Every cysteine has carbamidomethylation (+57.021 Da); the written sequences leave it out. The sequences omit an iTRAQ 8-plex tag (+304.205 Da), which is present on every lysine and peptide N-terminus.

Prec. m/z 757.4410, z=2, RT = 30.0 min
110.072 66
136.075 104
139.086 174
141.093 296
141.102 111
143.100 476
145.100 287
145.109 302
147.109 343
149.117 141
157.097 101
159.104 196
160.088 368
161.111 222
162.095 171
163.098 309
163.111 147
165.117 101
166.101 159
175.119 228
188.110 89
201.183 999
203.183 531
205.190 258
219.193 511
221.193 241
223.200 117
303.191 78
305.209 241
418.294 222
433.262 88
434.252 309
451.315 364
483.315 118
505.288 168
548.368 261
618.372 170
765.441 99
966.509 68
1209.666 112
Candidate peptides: {"EALFSNPK": "99%"}
PTMs: only the fixed ones | Elemental formula: C55[13C]14H112N16[15N]2O19 | Calculated mass: 1512.8762 Da | Matched intensity: 18% | Cleavages seen: 6 of 7 | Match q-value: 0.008 | Protein match: Fructose-1,6-bisphosphate aldolase (fbaA, B0JLP5) | Residues: 290-297 | Measured neutral mass: 1512.867 Da | Residues whose order the peaks leave open: S5-N6
Peak assignments:
| m/z | ion |
|---|---|
| 305.209 | whole tag |
| 434.252 | b1 |
| 451.315 | y1 |
| 505.288 | b2 |
| 548.368 | y2 |
| 618.372 | b3 |
| 765.441 | b4 |
| 966.509 | b6 |

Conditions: Sampled organism(s): Microcystis aeruginosa. Experimental condition: strain: FACHB-905; material: cells; medium: BG-11 with varied phosphorus; time: 7 days; mixed conditions: phosphorus 5.4 mg/L (2 replicates), 0.054 mg/L (3 replicates), 0 mg/L (3 replicates); fraction: SCX fraction 8. Digestion: trypsin. Acquisition details: instrument Q Exactive HF, fragmentation HCD.